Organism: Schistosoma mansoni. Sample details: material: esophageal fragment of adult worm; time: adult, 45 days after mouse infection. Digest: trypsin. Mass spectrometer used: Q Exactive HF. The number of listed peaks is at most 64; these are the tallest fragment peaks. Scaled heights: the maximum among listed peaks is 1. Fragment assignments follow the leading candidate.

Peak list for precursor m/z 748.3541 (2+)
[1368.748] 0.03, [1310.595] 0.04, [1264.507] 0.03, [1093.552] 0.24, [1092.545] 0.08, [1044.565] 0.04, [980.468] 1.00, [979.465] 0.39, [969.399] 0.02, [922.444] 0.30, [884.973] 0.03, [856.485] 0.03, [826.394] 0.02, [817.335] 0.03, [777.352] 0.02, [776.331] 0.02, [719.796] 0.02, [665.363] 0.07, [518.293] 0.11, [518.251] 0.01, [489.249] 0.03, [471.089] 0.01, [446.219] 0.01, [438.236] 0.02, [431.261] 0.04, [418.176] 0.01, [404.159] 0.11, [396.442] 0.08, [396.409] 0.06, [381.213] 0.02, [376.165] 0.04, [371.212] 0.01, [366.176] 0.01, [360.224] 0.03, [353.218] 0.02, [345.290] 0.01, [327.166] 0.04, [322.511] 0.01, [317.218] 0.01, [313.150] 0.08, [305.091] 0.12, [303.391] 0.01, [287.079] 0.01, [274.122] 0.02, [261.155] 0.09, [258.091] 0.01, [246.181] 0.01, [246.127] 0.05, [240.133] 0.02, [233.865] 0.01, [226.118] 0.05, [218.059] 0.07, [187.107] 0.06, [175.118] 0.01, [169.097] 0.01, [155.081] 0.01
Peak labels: 246.181 (y2 +VK) | 360.224 (y3 +N) | 431.261 (y4 +A) | 518.293 (y5 +S) | 665.363 (y6 +F) | 922.444 (y8 +PC[Carbamidomethyl]) | 979.465 (y9 +G) | 1092.545 (y10 +I) | 187.107 (b2 +VS) | 404.159 (b4 +GC[Carbamidomethyl]) | 169.097 (b2-H2O) | 226.118 (b3-H2O) | 376.165 (a4) | 287.079 (int SGC[Carbamidomethyl]-H2O) | 305.091 (int SGC[Carbamidomethyl]) | 418.176 (int SGC[Carbamidomethyl]I)
Suggested sequence: VSGC[Carbamidomethyl]IGPC[Carbamidomethyl]FSANVK
Reliability: 99%
Molecular formula: C63H102N18O20S2
Mass error: -1.5 ppm
Explained intensity: 39%
Bonds covered: 9 of 13
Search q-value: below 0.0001
Neutral mass: 1494.694 Da
Stretches of unproven order: V1-S2, G3-C4, P7-C8, V13-K14